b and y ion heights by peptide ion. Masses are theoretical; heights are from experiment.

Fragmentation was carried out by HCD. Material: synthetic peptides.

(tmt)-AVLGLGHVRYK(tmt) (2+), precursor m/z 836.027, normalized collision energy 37
301.207=100 [b1]  376.276=37 [y1]  400.276=93 [b2]  513.360=37 [b3]  539.339=30 [y2]  566.861=20 [b9++]  570.381=35 [b4]  683.465=14 [b5]
740.487=15 [b6]  931.568=17 [y5]  988.589=32 [y6]  1158.694=42 [y8]  1271.779=35 [y9]  1370.847=23 [y10]

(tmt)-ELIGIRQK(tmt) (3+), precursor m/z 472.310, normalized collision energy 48
359.213=100 [b1]  376.276=34 [y1]  415.774=2 [y5++]  456.297=4 [b6++]  472.297=83 [b2]  504.334=22 [y2]  528.858=4 [y7++]  585.381=25 [b3]
642.402=45 [b4]  755.486=6 [b5]  830.541=2 [y5]

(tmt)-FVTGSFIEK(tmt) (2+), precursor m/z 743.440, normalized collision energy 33
376.276=86 [y1]  377.239=100 [b1]  476.307=62 [b2]  505.318=50 [y2]  577.355=36 [b3]  618.402=19 [y3]  634.376=13 [b4]  721.408=45 [b5]
765.471=22 [y4]  852.503=15 [y5]  868.477=31 [b6]  909.524=41 [y6]  981.561=26 [b7]  1010.572=63 [y7]  1109.640=48 [y8]  1110.603=48 [b8]

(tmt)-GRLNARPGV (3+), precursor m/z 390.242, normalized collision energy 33
118.086=32 [y1]  175.108=6 [y2]  222.150=61 [b2++]  272.160=100 [y3]  278.692=3 [b3++]  335.714=35 [b4++]  371.232=71 [b5++]  441.767=32 [y8++]
449.283=19 [b6++]  499.299=65 [y5]  556.377=3 [b3]  613.342=48 [y6]  726.426=23 [y7]  741.457=3 [b5]

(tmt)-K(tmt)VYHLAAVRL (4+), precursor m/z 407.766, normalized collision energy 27
265.176=1 [y5++]  294.218=1 [b1++]  321.719=3 [y6++]  329.544=29 [b4+++]  343.752=9 [b2++]  367.239=9 [b5+++]  387.271=5 [y3]  390.248=2 [y7++]
390.918=8 [b6+++]  414.597=2 [b7+++]  425.284=66 [b3++]  458.309=29 [y4]  493.813=100 [b4++]  529.346=47 [y5]  550.355=1 [b5++]  642.430=7 [y6]
849.560=1 [b3]

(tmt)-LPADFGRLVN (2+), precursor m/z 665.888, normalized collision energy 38
343.254=100 [b1]  440.307=3 [b2]  493.785=14 [b7++]  494.764=2 [y9++]  501.314=1 [y4]  511.344=5 [b3]  558.336=3 [y5]  626.371=53 [b4]
705.404=65 [y6]  773.440=4 [b5]  820.431=5 [y7]  830.461=4 [b6]  891.468=5 [y8]  988.521=83 [y9]

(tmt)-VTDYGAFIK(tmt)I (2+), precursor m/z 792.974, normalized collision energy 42
329.239=52 [b1]  430.286=18 [b2]  489.360=53 [y2]  545.313=100 [b3]  602.444=18 [y3]  708.377=19 [b4]  727.426=3 [b9++]  749.512=13 [y4]
765.398=38 [b5]  820.549=6 [y5]  836.435=50 [b6]  877.571=13 [y6]  983.504=34 [b7]  1040.634=15 [y7]  1096.588=12 [b8]  1155.661=4 [y8]
1256.709=6 [y9]

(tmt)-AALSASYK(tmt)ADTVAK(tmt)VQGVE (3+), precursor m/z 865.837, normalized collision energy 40
148.060=10 [y1]  301.207=87 [b1]  372.244=100 [b2]  485.328=57 [b3]  572.361=49 [b4]  625.879=28 [b8++]  643.398=26 [b5]  661.398=12 [b9++]
718.911=83 [b10++]  730.430=32 [b6]  769.435=21 [b11++]  818.969=17 [b12++]  854.488=17 [b13++]  888.535=15 [y6]  893.493=8 [b7]  933.540=4 [y13++]
959.572=19 [y7]  1159.688=11 [y9]

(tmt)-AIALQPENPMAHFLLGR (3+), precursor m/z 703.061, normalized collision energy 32
175.119=3 [y1]  232.140=6 [y2]  301.207=3 [b1]  345.224=4 [y3]  371.722=8 [y6++]  407.240=4 [y7++]  414.291=9 [b2]  458.309=8 [y4]
472.760=3 [y8++]  485.328=42 [b3]  521.287=37 [y9++]  578.308=18 [y10++]  598.413=53 [b4]  605.377=16 [y5]  642.830=1 [y11++]  691.356=30 [y12++]
726.471=100 [b5]  742.436=23 [y6]  751.903=4 [b12++]  811.927=2 [y14++]  813.473=23 [y7]  825.437=3 [b13++]  881.979=3 [b14++]  938.521=1 [b15++]
944.513=10 [y8]  952.567=11 [b7]  1041.566=49 [y9]  1066.609=15 [b8]  1155.609=20 [y10]  1284.652=4 [y11]  1294.703=1 [b10]  1365.740=3 [b11]
1381.704=22 [y12]

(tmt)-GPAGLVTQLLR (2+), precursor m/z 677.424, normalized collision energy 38
175.119=100 [y1]  287.192=54 [b1]  288.203=8 [y2]  401.287=8 [y3]  455.282=12 [b3]  512.303=23 [b4]  529.346=4 [y4]  534.332=6 [y10++]
625.387=57 [b5]  630.393=14 [y5]  724.456=45 [b6]  729.462=11 [y6]  825.503=17 [b7]  842.546=10 [y7]  899.567=16 [y8]  953.562=34 [b8]
970.604=7 [y9]  1066.646=21 [b9]  1067.657=42 [y10]  1179.730=15 [b10]

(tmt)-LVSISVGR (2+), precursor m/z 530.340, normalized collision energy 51
175.119=87 [y1]  232.140=19 [y2]  331.209=10 [y3]  343.254=84 [b1]  418.241=15 [y4]  442.323=60 [b2]  529.355=100 [b3]  531.325=6 [y5]
618.357=13 [y6]  642.439=16 [b4]  717.425=11 [y7]  729.471=12 [b5]

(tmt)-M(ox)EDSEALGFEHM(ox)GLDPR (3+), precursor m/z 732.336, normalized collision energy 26
175.119=3 [y1]  272.172=100 [y2]  621.275=2 [b3]  704.340=1 [y6]  746.335=4 [b11++]  787.867=3 [y14++]  819.852=3 [b12++]  837.350=2 [b5]
841.398=1 [y7]  904.905=1 [b14++]  908.387=3 [b6]  962.419=55 [b15++]  1021.471=2 [b7]  1078.492=2 [b8]  1354.603=2 [b10]